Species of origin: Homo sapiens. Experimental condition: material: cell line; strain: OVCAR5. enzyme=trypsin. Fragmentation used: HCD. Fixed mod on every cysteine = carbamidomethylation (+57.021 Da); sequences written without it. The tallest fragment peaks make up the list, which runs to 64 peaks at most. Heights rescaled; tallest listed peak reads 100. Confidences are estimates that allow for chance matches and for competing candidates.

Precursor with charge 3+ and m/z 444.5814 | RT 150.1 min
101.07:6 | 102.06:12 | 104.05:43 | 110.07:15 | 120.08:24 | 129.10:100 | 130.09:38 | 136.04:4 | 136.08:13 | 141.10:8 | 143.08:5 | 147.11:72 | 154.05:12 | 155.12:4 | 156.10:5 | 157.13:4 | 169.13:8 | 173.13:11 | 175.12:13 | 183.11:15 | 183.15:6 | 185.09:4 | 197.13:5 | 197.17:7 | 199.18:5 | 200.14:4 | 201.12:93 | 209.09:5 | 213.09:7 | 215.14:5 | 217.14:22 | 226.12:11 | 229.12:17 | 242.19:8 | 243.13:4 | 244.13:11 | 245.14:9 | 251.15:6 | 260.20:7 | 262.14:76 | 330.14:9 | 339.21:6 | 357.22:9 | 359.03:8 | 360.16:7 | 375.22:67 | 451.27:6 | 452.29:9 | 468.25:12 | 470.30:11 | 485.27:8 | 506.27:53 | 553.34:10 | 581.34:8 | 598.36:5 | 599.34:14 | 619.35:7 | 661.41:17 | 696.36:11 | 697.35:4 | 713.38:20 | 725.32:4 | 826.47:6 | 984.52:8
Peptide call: DLKLENLMLDK
Estimated confidence: 0.50
Lower-ranked matches: DIKLENLMLDK (prob. 0.50)
Interpreted peaks (best match):
101.07:6 [?] | 102.06:12 [imm(E)] | 104.05:43 [imm(M)] | 110.07:15 [?] | 120.08:24 [?] | 129.10:100 [y1-H2O] | 130.09:38 [y1-NH3] | 136.04:4 [?] | 136.08:13 [?] | 141.10:8 [?] | 143.08:5 [?] | 147.11:72 [y1] | 154.05:12 [?] | 155.12:4 [?] | 156.10:5 [?] | 157.13:4 [?] | 169.13:8 [?] | 173.13:11 [?] | 175.12:13 [?] | 183.11:15 [?] | 183.15:6 [?] | 185.09:4 [?] | 197.13:5 [?] | 197.17:7 [?] | 199.18:5 [?] | 200.14:4 [?] | 201.12:93 [a2] | 209.09:5 [?] | 213.09:7 [?] | 215.14:5 [int. LE-CO] | 217.14:22 [?] | 226.12:11 [?] | 229.12:17 [b2] | 242.19:8 [int. LK] | 243.13:4 [int. LE] | 244.13:11 [y2-H2O] | 245.14:9 [?] | 251.15:6 [?] | 260.20:7 [?] | 262.14:76 [y2] | 330.14:9 [?] | 339.21:6 [b3-H2O] | 357.22:9 [b3] | 359.03:8 [?] | 360.16:7 [int. MLD] | 375.22:67 [y3] | 451.27:6 [?] | 452.29:9 [b4-H2O] | 468.25:12 [?] | 470.30:11 [b4] | 485.27:8 [int. KLEN] | 506.27:53 [y4] | 553.34:10 [?] | 581.34:8 [?] | 598.36:5 [?] | 599.34:14 [b5] | 619.35:7 [y5] | 661.41:17 [?] | 696.36:11 [b6-NH3] | 697.35:4 [?] | 713.38:20 [b6] | 725.32:4 [?] | 826.47:6 [b7] | 984.52:8 [?]